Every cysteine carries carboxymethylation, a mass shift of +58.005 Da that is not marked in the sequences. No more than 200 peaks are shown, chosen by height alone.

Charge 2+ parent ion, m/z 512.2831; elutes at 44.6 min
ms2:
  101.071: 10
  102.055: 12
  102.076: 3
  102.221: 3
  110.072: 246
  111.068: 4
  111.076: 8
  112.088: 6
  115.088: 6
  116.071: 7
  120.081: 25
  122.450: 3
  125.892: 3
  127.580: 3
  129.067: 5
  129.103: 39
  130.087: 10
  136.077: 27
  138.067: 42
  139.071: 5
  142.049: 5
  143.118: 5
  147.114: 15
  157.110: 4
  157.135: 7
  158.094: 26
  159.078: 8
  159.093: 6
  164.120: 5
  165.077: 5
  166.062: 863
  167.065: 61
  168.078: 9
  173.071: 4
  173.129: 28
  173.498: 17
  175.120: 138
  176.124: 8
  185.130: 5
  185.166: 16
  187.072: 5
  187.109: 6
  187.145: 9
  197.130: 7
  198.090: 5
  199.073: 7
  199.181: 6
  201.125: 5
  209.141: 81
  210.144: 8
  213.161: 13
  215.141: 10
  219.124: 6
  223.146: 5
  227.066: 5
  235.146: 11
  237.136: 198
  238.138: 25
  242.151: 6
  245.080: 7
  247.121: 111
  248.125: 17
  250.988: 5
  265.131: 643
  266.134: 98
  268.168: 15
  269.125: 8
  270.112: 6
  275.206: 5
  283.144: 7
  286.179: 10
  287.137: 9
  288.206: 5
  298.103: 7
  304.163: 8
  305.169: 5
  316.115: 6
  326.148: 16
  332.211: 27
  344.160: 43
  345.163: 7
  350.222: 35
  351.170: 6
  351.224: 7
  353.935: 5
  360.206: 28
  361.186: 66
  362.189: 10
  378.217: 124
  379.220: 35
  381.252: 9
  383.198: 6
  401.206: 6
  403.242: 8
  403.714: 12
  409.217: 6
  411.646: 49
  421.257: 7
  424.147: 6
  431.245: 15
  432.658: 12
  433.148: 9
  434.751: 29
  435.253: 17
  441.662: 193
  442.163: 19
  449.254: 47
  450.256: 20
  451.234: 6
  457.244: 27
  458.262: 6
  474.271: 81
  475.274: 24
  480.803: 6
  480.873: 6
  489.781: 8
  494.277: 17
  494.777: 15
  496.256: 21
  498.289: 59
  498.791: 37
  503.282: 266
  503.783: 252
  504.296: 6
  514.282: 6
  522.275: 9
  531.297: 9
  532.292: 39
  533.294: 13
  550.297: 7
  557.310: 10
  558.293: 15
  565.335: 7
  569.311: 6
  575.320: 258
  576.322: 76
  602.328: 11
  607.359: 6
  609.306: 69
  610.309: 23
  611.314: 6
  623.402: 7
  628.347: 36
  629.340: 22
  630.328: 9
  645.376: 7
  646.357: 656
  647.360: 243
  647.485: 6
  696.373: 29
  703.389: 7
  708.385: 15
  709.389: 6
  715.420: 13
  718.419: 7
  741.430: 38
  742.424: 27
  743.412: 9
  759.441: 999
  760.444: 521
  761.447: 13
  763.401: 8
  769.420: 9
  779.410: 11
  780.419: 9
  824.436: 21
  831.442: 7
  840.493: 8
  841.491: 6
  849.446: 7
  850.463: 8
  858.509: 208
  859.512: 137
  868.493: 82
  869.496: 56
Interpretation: [+27.9949]-HVLATLGER
Assignment confidence: 90%
Elemental formula: C44H74N14O14 | Monoisotopic mass: 1022.5509 Da
Ion assignments: 175.12 [y1] | 304.16 [y2] | 361.19 [y3] | 474.27 [y4] | 575.32 [y5] | 646.36 [y6] | 759.44 [y7] | 858.51 [y8] | 166.06 [b1] | 265.13 [b2] | 378.22 [b3] | 449.25 [b4] | 550.30 [b5] | 849.45 [b8] | 157.11 [y1-H2O] | 158.09 [y1-NH3] | 287.14 [y2-NH3] | 344.16 [y3-NH3] | 457.24 [y4-NH3] | 557.31 [y5-H2O] | 558.29 [y5-NH3] | 628.35 [y6-H2O] | 741.43 [y7-H2O] | 840.49 [y8-H2O] | 247.12 [b2-H2O] | 360.21 [b3-H2O] | 431.25 [b4-H2O] | 532.29 [b5-H2O] | 645.38 [b6-H2O] | 831.44 [b8-H2O] | 138.07 [a1] | 237.14 [a2] | 350.22 [a3] | 421.26 [a4] | 503.28 [parent-H2O(2+)] | 157.14 [int. LA-CO] | 159.08 [int. GE-CO] | 185.13 [int. LA] | 185.17 [int. VL-CO] | 187.07 [int. GE] | 187.15 [int. TL-CO] | 197.13 [int. TL-H2O] | 213.16 [int. VL] | 215.14 [int. TL] | 268.17 [int. LAT-H2O] | 286.18 [int. LAT] | 401.21 [int. TLGE] | 102.06 [Imm-E] | 110.07 [Imm-H] | 112.09 [Imm-R-NH3] | 111.08 [Imm-H 13C] | 139.07 [a1 13C] | 167.07 [b1 13C] | 176.12 [y1 13C] | 238.14 [a2 13C] | 248.13 [b2-H2O 13C] | 266.13 [b2 13C] | 345.16 [y3-NH3 13C] | 351.22 [a3 13C] | 362.19 [y3 13C] | 379.22 [b3 13C] | 450.26 [b4 13C] | 475.27 [y4 13C] | 503.78 [parent-H2O(2+) 13C] | 533.29 [b5-H2O 13C] | 576.32 [y5 13C] | 647.36 [y6 13C] | 760.44 [y7 13C] | 761.45 [y7 13C2] | 841.49 [y8-H2O 13C] | 859.51 [y8 13C]

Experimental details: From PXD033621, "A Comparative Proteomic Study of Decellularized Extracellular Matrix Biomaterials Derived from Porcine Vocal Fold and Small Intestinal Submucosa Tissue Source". The sample was taken from Sus scrofa. The sample: material: vocal fold; treatment: decellularized. Protein cleavage by trypsin. Measured on Orbitrap Fusion.